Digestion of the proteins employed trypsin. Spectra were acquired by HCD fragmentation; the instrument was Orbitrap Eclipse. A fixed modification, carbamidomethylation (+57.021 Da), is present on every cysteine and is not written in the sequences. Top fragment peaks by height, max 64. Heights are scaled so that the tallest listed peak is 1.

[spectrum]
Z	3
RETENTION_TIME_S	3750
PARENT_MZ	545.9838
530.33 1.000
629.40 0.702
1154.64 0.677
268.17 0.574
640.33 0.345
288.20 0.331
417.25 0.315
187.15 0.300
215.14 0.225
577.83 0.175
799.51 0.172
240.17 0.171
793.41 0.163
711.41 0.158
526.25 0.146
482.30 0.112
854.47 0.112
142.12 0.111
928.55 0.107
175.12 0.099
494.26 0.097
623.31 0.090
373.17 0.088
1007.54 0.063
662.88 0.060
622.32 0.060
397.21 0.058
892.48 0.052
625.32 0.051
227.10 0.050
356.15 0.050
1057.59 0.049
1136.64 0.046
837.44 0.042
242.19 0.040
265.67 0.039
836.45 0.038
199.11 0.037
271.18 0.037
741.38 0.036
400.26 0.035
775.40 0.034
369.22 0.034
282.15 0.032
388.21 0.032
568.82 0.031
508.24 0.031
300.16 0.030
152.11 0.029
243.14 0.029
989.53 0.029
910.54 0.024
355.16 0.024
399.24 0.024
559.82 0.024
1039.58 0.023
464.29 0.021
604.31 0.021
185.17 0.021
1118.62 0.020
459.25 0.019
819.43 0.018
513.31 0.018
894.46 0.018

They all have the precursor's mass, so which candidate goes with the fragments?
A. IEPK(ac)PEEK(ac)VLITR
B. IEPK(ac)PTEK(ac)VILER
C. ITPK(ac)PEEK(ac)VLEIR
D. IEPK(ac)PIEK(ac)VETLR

C - ITPK(ac)PEEK(ac)VLEIR.

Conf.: highly likely
Peak annotations:
175.12 → y1
187.15 → a2
199.11 → int. TP
215.14 → b2
227.10 → int. PE
240.17 → int. PK(ac)-CO
243.14 → int. LE
265.67 → y4++
268.17 → int. PK(ac)
271.18 → y2-NH3
282.15 → int. EK(ac)-H2O
288.20 → y2
300.16 → int. EK(ac)
356.15 → int. PEE
369.22 → int. TPK(ac)
397.21 → int. K(ac)PE
399.24 → y3-H2O
400.26 → y6++
417.25 → y3
464.29 → b4-H2O
482.30 → b4
494.26 → int. PK(ac)PE
513.31 → y4-NH3
526.25 → int. K(ac)PEE
530.33 → y4
568.82 → y9-H2O++
577.83 → y9++
623.31 → int. PK(ac)PEE
625.32 → int. PEEK(ac)V
629.40 → y5
662.88 → y10++
711.41 → y11++
793.41 → int. PK(ac)PEEK(ac)
799.51 → y6
819.43 → b7-H2O
837.44 → b7
910.54 → y7-H2O
928.55 → y7
989.53 → b8-H2O
1007.54 → b8
1039.58 → y8-H2O
1057.59 → y8
1136.64 → y9-H2O
1154.64 → y9